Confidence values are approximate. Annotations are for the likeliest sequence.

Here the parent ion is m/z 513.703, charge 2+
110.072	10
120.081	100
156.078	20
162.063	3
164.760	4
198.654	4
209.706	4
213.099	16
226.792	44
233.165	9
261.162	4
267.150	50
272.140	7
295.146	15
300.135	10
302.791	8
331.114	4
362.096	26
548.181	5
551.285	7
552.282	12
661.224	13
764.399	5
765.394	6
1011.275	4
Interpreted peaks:
156.078	y1
213.099	y2
362.096	y3
548.181	y4
110.072	Imm-H
120.081	Imm-F
Peptide matches: {"FYAPWC(mmts)GH": "confident"}
PTMs: methylthio (MMTS) blocking on C6 | Formula: C49H59N11O10S2 | Cleavages seen: 4 of 7 | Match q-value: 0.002 | Neutral mass: 1025.391 Da | Specificity: one end was not made by the enzyme

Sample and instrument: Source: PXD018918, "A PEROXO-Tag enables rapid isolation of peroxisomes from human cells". Sample from Homo sapiens. The study introduces a peroxisome-targeted 3XHA epitope tag (PEROXO-Tag) and an anti-HA immunoprecipitation workflow for rapid isolation of peroxisomes from HEK293T cells, characterised by proteomics. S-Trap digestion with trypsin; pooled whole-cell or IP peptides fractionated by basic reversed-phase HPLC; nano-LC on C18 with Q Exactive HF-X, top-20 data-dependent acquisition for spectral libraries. Conditions of this sample: strain: HEK293T; material: whole-cell lysate; extract: none (whole-cell digest); pool: Control-PEROXO and HA-PEROXO cells combined, high pH fractionated. Protein digestion was performed with trypsin. Instrument | Q Exactive HF-X.